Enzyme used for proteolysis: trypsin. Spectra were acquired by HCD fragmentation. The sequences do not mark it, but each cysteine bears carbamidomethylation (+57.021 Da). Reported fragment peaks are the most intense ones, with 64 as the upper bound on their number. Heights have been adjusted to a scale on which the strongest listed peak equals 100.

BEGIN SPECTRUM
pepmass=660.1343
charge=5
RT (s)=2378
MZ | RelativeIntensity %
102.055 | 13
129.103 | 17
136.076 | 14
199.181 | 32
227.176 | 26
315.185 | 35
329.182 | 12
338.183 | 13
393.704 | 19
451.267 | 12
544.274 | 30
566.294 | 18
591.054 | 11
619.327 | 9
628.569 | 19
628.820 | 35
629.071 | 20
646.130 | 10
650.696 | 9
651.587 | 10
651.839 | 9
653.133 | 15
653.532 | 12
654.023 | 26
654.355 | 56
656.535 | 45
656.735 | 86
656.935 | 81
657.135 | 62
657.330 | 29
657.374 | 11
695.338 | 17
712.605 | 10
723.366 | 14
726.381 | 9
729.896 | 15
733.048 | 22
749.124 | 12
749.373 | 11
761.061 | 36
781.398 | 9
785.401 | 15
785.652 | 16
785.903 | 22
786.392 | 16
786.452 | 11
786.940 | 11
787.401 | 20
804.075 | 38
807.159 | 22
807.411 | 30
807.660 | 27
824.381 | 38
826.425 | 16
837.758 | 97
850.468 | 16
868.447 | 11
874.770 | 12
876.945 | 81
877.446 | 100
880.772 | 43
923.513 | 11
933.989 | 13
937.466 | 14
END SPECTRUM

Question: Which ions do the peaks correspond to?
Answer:
| m/z | ion |
|---|---|
| 338.183 | y(2) +YR |
| 451.267 | y(3) +L |
| 566.294 | y(4) +D |
| 695.338 | y(5) +E |
| 824.381 | y(6) +E |
| 937.466 | y(7) +I |
| 723.366 | y(16)³⁺ |
| 761.061 | y(17)³⁺ +L |
| 804.075 | y(18)³⁺ +E |
| 837.758 | y(19)³⁺ +T |
| 880.772 | y(20)³⁺ +E |
| 544.274 | b(5) |
| 329.182 | b(6)²⁺ +L |
| 393.704 | b(7)²⁺ +E |
| 733.048 | b(18)³⁺ |
| 787.401 | b(19)³⁺ +Y |
| 656.535 | parent-H2O⁵⁺ |
| 656.735 | parent-NH3⁵⁺ |
| 102.055 | imm(E) |
| 136.076 | imm(Y) |
| 656.935 | parent-NH3⁵⁺ M+1 |
| 657.135 | parent-NH3⁵⁺ M+2 |
| 657.330 | parent-NH3⁵⁺ M+3 |

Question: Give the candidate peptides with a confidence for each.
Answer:
1. ASKQELETELERLKQEFHYIEEDLYR | near certain

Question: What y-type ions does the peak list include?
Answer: y2, y3, y4, y5, y6, y7, y16, y17, y18, y19 and y20.

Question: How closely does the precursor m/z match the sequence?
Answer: m/z (calc) = 660.1345; error = -0.3 ppm.

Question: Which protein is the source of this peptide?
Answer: Golgin subfamily A member 5 (GOLGA5, Q8TBA6), residues 526 to 551.

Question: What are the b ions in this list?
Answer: b5, b6, b7, b18 and b19.